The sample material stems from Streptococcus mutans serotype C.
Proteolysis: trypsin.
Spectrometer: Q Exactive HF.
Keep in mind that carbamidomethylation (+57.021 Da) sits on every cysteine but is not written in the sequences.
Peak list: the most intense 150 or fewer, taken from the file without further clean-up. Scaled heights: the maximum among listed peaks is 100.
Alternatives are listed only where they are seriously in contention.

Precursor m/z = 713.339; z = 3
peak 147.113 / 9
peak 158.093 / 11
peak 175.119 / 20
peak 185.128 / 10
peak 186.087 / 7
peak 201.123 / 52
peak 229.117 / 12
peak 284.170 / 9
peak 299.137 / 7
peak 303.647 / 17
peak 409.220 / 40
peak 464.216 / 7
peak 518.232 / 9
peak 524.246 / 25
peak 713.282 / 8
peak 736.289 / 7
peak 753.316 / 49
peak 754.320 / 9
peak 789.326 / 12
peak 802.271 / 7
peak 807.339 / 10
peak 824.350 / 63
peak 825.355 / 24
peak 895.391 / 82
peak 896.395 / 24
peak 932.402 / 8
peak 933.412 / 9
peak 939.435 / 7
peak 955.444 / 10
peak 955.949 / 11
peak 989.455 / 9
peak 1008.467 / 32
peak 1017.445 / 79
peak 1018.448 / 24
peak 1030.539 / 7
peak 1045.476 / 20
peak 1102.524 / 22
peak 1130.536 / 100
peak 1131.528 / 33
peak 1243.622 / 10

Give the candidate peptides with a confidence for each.
1. DLTDTDREAILAANDDYAR: 99%

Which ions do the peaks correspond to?
y1 at 175.119, y3 at 409.220, y4 at 524.246, y6 at 753.316, y7 at 824.350, y8 at 895.391, y9 at 1008.467, y17++ at 955.444, b2 at 229.117, b9 at 1017.445, b10 at 1130.536, b11 at 1243.622, y1-NH3 at 158.093, y6-NH3 at 736.289, y7-NH3 at 807.339, a2 at 201.123, a9 at 989.455, int(AI) at 185.128, int(AN) at 186.087, y6 13C at 754.320, y7 13C at 825.355, y8 13C at 896.395, y17++ 13C at 955.949, b9 13C at 1018.448

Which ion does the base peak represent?
The signal at m/z 1130.536 corresponds to b10, namely the first 10 residues (DLTDTDREAI), charge 1+.